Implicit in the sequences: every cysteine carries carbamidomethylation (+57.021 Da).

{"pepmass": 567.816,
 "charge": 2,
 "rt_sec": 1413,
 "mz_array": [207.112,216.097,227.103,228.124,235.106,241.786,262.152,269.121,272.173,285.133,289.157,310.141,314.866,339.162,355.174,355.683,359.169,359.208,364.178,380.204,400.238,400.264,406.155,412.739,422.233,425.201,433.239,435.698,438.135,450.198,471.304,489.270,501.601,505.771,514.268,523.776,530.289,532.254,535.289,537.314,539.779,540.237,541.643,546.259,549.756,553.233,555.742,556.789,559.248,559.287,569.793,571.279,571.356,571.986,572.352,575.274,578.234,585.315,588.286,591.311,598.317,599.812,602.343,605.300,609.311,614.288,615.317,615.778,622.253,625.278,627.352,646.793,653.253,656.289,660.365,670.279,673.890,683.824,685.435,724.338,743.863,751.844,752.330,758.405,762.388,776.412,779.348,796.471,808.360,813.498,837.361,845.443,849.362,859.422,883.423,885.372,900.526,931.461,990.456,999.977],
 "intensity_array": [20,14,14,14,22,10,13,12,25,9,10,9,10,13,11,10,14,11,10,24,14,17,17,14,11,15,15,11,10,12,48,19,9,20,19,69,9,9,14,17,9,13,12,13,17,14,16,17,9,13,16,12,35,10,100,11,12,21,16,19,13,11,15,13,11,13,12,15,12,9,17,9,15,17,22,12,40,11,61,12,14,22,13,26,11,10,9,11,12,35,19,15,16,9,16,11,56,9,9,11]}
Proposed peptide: YASQITAKPR (prob. 0.95)
PTMs: none
Calculated mass: 1133.6193 Da
Bonds covered: 7 of 9
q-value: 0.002
Specificity: one end was not made by the enzyme
Stretches of unproven order: Y1-A2, P9-R10
Annotated peaks:
* 272.173 = y2
* 400.264 = y3
* 471.304 = y4
* 572.352 = y5
* 685.435 = y6
* 813.498 = y7
* 900.526 = y8
* 235.106 = b2
* 450.198 = b4
* 796.471 = y7-NH3
* 546.259 = b5-NH3
* 207.112 = a2

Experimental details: Source organism: Arabidopsis thaliana. Experimental condition: extract: IgG bead affinity purification, in-gel tryptic digest. The sample was digested using trypsin. Mass spectrometer: maXis.